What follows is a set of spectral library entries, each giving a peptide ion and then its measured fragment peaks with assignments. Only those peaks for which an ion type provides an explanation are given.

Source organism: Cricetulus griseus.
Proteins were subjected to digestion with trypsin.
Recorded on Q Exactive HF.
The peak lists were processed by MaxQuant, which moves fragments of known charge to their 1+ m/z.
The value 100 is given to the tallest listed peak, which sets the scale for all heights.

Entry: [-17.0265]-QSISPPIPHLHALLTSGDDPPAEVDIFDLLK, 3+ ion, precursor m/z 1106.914
```
• 147.113:3 [y1]
• 169.097:4 [internal-PA]
• 201.124:3 [internal-SI]
• 266.151:3 [internal-PPA]
• 308.196:6 [internal-PPI]
• 373.279:4 [y3]
• 375.113:3 [internal-SGDD]
• 381.177:6 [b4-H2O]
• 395.193:4 [internal-PPAE]
• 399.187:5 [b4]
• 478.228:7 [b5-H2O]
• 494.259:3 [internal-PPAEV]
• 496.245:3 [b5]
• 556.295:4 [internal-PHLHA]
• 593.288:3 [b6]
• 609.284:5 [internal-PPAEVD]
• 630.342:3 [y11²⁺]
• 635.373:5 [y5]
• 687.879:4 [b13²⁺]
• 748.459:7 [y6]
• 863.488:17 [y7]
• 940.488:3 [b9]
• 962.551:5 [y8]
• 973.482:3 [b19-NH3²⁺]
• 981.990:5 [b19²⁺]
• 1091.599:6 [y9]
• 1162.632:8 [y10]
• 1190.639:5 [b11]
• 1259.686:24 [y11]
• 1261.667:17 [b12]
• 1346.754:5 [a13]
• 1356.740:100 [y12]
• 1374.755:10 [b13]
• 1471.757:5 [y13]
• 1487.838:4 [b14]
• 1963.001:16 [b19]
```
Match confidence: 0.99

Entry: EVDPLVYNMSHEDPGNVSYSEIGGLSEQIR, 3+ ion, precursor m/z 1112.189
```
• 175.119:9 [y1]
• 183.149:9 [internal-PL-CO]
• 201.124:7 [a2]
• 211.109:5 [b2-H2O]
• 211.144:11 [internal-PL]
• 269.125:8 [internal-PGN]
• 288.204:4 [y2]
• 310.213:8 [internal-PLV]
• 326.133:5 [b3-H2O]
• 326.172:8 [internal-DPL]
• 368.193:6 [internal-PGNV]
• 416.262:9 [y3]
• 423.187:13 [b4-H2O]
• 425.243:5 [internal-VDPL]
• 469.169:4 [internal-SHED]
• 526.291:3 [a5]
• 536.273:12 [b5-H2O]
• 545.304:7 [y4]
• 554.281:7 [b5]
• 632.337:27 [y5]
• 635.343:5 [b6-H2O]
• 653.352:10 [b6]
• 745.419:9 [y6]
• 802.443:31 [y7]
• 859.464:100 [y8]
• 972.549:48 [y9]
• 1101.592:19 [y10]
• 1188.624:48 [y11]
• 1341.598:9 [y24²⁺]
• 1351.686:22 [y12]
• 1420.695:5 [y13-H2O]
• 1438.717:54 [y13]
• 1511.648:10 [b13-H2O]
• 1529.661:18 [b13]
• 1537.776:4 [y14]
• 1553.711:7 [y28²⁺]
• 1788.875:4 [y17-NH3]
• 1805.910:15 [y17]
• 1896.834:4 [b17]
• 2664.199:5 [y24-H2O]
• 2991.412:11 [y27]
```
Match confidence: 0.99

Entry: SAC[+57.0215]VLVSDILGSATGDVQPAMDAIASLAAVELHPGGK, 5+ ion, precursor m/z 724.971
```
• 159.077:17 [b2]
• 169.097:22 [internal-PA]
• 186.123:37 [y2-H2O]
• 199.181:18 [internal-IL-CO]
• 201.123:27 [internal-SL]
• 227.175:13 [internal-IL]
• 228.135:14 [internal-VQ]
• 260.106:12 [internal-C[+57.0215]V]
• 274.102:26 [internal-TGD]
• 318.113:12 [internal-AMD]
• 319.107:23 [b3]
• 358.209:83 [y4]
• 400.167:12 [b4-H2O]
• 415.162:29 [internal-PAMD]
• 415.221:11 [internal-LVSD]
• 418.177:29 [b4]
• 486.199:23 [internal-PAMDA]
• 495.268:15 [y5]
• 513.244:22 [b5-H2O]
• 531.257:38 [b5]
• 599.286:23 [internal-PAMDAI]
• 608.348:19 [y6]
• 612.318:21 [b6-H2O]
• 630.323:23 [b6]
• 737.393:40 [y7]
• 832.389:34 [b8]
• 836.459:40 [y8]
• 907.501:56 [y9]
• 945.470:13 [b9]
• 978.535:46 [y10]
• 979.525:26 [y20-H2O²⁺]
• 979.993:11 [y20-NH3²⁺]
• 1091.607:30 [y11]
• 1178.651:58 [y12]
• 1249.696:65 [y13]
• 1362.764:10 [y14]
• 1847.970:100 [y19]
```
Match confidence: 0.99

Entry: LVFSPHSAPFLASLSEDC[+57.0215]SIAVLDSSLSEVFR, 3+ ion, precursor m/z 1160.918
```
• 169.097:5 [internal-AP]
• 175.119:13 [y1]
• 185.165:16 [a2]
• 201.122:5 [internal-SL]
• 213.160:9 [b2]
• 245.129:8 [internal-PF]
• 322.187:16 [y2]
• 332.108:7 [internal-SED]
• 421.256:16 [y3]
• 550.299:11 [y4]
• 634.344:5 [b12²⁺]
• 637.328:28 [y5]
• 750.409:19 [y6]
• 768.405:9 [b7]
• 821.423:17 [b8-H2O]
• 837.437:22 [y7]
• 839.442:23 [b8]
• 924.476:47 [y8]
• 1039.502:75 [y9]
• 1083.565:7 [b10]
• 1152.585:100 [y10]
• 1196.625:13 [b11]
• 1233.625:10 [y11-H2O]
• 1251.649:53 [y11]
• 1267.674:24 [b12]
• 1322.708:39 [y12]
• 1336.689:8 [b13-H2O]
• 1435.762:17 [y13]
• 1522.793:7 [y14]
```
Match confidence: 0.99